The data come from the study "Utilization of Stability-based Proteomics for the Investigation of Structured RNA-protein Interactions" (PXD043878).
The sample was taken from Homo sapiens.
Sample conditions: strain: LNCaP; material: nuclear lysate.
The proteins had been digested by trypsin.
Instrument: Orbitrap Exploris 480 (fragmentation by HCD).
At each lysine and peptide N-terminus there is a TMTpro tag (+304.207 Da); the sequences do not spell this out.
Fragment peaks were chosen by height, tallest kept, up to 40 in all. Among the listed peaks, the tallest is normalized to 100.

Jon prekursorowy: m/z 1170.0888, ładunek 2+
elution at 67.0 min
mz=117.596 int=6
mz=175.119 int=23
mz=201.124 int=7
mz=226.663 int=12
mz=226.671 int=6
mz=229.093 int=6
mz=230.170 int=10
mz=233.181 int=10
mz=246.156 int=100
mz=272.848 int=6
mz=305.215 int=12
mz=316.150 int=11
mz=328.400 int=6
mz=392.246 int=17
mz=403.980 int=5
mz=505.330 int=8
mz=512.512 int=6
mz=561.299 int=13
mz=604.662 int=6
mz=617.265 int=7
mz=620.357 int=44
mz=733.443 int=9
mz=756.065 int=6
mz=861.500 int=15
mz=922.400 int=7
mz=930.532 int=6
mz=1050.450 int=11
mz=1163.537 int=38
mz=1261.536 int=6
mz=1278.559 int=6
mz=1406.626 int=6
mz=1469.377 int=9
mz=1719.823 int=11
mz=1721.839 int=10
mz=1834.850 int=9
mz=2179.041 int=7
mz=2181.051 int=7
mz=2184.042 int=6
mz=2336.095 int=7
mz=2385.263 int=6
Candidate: SLDIQSLDIQCEELSDAR
Reliability: 99%
Close rivals: none
Mods: only the fixed ones
Calculated monoisotopic mass: 2338.1647 Da
Bonds covered: 12 of 17
Protein's organism: Homo sapiens
Measured neutral mass: 2338.163 Da
Peak assignments: 175.12 (y1 +R) | 246.16 (y2 +A) | 561.30 (y5 +LSD) | 922.40 (y8 +CEE) | 1050.45 (y9 +Q) | 1163.54 (y10 +I) | 1278.56 (y11 +D) | 1719.82 (y15) | 1834.85 (y16 +D) | 392.25 (b1 +S) | 505.33 (b2 +L) | 620.36 (b3 +D) | 733.44 (b4 +I) | 861.50 (b5 +Q) | 1261.54 (y11-NH3) | 201.12 (SL internal) | 316.15 (SLD internal) | 305.22 (intact tag)